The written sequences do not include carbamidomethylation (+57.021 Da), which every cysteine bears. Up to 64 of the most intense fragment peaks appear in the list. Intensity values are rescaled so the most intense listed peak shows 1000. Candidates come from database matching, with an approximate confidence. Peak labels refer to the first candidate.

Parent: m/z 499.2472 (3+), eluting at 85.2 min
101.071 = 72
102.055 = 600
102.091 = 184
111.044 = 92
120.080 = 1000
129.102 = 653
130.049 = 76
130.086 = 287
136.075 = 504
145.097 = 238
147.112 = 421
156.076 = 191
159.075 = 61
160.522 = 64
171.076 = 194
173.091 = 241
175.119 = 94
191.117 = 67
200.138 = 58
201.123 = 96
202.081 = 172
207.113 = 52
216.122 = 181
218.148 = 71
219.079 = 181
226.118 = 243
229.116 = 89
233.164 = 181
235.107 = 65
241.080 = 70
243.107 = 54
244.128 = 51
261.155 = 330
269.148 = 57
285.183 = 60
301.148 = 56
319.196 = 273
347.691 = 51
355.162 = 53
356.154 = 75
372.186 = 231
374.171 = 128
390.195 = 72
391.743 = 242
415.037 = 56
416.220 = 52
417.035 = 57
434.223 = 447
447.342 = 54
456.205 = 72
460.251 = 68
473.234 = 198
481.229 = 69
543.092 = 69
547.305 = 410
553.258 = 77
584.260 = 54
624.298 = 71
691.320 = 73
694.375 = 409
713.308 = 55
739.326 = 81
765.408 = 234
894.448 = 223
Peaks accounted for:
147.112 → y1
218.148 → y2
319.196 → y3
434.223 → y4
547.305 → y5
694.375 → y6
347.691 → y6^2
765.408 → y7
894.448 → y8
173.091 → b2
473.234 → b5
129.102 → y1-H2O
130.086 → y1-NH3
200.138 → y2-H2O
201.123 → y2-NH3
356.154 → b4-H2O
456.205 → b5-NH3
584.260 → b6-H2O
713.308 → b7-H2O
145.097 → a2
159.075 → internal-AS
202.081 → internal-SN
229.116 → internal-VE
301.148 → internal-SNV
372.186 → internal-ASNV
102.055 → imm. E
120.080 → imm. F
First choice: TASNVEEAFIN[Deamidated]TAK
Estimated probability: 99%
PTMs: deamidation on N11
Calculated monoisotopic mass: 1494.7202 Da
Share of listed intensity explained: 61%
Bond coverage: 10 of 13
Taxon: Homo sapiens

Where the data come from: Sample from Homo sapiens. Conditions of this sample: material: ejaculated spermatozoa. The protein sample was treated with trypsin for digestion. Fragmentation | HCD.